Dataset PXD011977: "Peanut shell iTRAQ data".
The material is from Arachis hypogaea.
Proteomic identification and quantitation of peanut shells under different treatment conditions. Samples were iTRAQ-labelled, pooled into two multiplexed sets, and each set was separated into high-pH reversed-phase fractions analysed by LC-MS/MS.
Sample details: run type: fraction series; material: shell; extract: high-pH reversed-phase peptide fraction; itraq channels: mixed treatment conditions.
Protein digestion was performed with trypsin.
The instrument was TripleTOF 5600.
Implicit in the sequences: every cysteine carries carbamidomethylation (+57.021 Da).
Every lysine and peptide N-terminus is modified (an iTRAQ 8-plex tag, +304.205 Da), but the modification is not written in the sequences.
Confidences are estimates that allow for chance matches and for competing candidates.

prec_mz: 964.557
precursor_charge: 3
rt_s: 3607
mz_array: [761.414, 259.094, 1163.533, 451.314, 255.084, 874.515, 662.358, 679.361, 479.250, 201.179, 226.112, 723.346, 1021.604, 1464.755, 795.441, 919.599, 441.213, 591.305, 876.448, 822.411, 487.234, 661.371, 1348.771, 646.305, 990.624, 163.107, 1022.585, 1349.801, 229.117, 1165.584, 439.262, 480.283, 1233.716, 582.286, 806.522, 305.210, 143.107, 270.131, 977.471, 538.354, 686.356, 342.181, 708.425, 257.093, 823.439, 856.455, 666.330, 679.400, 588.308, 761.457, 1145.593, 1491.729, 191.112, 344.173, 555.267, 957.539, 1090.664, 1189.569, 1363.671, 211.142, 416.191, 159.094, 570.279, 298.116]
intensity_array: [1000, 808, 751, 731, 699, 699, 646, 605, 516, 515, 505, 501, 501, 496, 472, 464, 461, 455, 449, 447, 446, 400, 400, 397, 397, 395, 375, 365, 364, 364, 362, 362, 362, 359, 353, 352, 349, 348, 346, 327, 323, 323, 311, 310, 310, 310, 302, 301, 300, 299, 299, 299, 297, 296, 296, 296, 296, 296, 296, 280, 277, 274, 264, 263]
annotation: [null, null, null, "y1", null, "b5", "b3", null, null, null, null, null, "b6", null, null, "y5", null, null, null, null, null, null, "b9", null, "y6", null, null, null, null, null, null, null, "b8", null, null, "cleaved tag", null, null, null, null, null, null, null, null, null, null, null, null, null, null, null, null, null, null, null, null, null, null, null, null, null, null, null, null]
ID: DLEVLFLVDPIDEVAIQNLK
How sure: very likely, 90%
Cleavages seen: 8 of 19
Observed mass: 2890.649 Da